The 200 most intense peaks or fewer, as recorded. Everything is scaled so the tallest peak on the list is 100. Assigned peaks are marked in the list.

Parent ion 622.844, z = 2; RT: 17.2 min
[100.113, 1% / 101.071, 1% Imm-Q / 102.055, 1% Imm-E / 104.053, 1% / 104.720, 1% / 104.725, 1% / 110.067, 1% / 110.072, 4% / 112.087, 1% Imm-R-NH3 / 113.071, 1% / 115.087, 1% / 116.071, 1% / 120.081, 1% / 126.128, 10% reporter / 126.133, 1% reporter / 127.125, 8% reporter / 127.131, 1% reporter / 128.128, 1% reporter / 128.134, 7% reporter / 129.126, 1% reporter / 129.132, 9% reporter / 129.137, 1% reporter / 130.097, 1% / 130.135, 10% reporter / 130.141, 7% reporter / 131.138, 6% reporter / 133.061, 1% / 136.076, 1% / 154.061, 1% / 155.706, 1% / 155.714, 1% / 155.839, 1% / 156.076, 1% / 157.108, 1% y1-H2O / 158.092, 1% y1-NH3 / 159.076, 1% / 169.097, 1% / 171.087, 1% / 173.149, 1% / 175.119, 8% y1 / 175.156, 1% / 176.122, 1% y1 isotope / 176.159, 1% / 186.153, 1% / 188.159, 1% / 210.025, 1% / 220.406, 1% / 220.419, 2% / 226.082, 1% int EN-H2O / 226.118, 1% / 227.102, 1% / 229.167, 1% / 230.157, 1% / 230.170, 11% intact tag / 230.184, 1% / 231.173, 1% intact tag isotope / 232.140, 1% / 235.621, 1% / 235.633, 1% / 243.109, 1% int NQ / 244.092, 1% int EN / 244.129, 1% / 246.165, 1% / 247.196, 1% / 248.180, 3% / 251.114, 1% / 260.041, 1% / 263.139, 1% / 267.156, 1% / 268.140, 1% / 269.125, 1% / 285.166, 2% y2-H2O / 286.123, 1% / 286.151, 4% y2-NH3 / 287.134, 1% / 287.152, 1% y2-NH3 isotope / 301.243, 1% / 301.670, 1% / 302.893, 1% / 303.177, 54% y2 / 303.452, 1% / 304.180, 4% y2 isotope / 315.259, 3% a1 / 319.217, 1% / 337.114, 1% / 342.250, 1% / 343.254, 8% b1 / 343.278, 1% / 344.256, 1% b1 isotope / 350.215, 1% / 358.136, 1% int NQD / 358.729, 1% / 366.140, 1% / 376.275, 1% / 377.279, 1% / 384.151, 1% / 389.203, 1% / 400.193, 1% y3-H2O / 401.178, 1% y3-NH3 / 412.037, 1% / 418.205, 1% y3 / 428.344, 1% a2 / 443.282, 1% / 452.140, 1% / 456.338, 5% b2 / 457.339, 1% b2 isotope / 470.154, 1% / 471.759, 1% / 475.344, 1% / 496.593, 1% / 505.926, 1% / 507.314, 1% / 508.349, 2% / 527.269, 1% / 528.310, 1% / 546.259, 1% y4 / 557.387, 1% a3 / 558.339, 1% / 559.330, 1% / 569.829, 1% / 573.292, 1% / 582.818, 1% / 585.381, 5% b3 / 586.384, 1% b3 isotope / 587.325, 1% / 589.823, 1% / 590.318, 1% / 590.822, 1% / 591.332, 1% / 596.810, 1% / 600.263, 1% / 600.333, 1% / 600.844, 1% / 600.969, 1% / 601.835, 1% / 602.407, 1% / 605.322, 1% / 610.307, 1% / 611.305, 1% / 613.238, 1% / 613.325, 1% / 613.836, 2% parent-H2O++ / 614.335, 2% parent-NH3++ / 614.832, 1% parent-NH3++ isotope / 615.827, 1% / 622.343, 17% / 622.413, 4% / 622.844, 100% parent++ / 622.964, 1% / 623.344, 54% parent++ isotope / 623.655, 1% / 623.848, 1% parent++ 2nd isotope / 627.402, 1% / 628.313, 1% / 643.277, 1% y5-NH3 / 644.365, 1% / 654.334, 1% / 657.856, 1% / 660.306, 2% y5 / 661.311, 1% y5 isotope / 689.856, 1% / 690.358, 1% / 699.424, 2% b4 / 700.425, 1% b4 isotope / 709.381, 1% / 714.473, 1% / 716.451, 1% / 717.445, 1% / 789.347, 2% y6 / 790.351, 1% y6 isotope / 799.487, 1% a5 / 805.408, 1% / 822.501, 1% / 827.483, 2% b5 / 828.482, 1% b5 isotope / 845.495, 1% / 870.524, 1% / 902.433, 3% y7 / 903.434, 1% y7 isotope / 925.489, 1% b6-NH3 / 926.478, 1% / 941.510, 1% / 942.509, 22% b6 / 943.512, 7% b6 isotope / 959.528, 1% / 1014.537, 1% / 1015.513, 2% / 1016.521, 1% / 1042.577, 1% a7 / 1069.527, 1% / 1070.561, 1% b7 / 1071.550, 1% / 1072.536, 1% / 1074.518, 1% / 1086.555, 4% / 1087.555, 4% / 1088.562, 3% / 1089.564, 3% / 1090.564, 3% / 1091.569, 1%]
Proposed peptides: {"(tmt)-LIENQDQR": "confident"}
Modified residues: a TMT 6/10/11-plex tag on the N-terminus | Calculated monoisotopic mass: 1243.6724 Da | Matched intensity: 79% | Species: Oceanidesulfovibrio marinus | Observed mass: 1243.673 Da | Order not shown by the fragments: none

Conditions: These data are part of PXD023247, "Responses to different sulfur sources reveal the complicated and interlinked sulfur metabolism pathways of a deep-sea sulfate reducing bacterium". Derived from Oceanidesulfovibrio marinus. Conditions of this sample: run type: fraction series; strain: CS1; material: cells. The sample was digested using trypsin. Spectra from Q Exactive Plus, fragmentation method HCD.